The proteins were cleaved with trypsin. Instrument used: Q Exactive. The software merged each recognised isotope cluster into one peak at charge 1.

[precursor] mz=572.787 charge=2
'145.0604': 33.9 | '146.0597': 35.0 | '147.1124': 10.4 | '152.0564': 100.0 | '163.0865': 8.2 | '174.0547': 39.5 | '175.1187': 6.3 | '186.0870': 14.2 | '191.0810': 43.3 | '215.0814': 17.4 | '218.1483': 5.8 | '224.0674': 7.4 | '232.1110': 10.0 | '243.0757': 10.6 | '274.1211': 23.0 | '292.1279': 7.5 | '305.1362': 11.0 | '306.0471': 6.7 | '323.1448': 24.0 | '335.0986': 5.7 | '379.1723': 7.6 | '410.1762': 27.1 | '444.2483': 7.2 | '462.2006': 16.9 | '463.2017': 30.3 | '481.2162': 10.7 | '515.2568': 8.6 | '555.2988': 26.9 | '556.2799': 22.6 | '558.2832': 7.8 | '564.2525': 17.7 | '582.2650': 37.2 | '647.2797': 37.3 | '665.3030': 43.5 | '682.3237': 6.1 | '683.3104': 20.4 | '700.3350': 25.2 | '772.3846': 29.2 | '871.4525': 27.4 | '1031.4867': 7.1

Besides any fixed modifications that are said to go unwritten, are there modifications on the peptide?
Yes, modified as follows: carbamidomethylation on C2.

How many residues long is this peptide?
It has 10 residues.

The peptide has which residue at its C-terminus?
Lysine [K].

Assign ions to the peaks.
147.1124,y1
218.1483,y2
444.2483,y4
558.2832,y5
772.3846,y7
871.4525,y8
1031.4867,y9
274.1211,b2
683.3104,b6-H2O

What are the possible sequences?
IC[Carbamidomethyl]VVDNPEAK [very high, 99%]

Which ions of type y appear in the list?
y1, y2, y4, y5, y7, y8 and y9.

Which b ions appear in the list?
b2.

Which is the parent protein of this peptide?
Methyltransferase domain-containing protein (metl-13, Q17539), residues 275 to 284.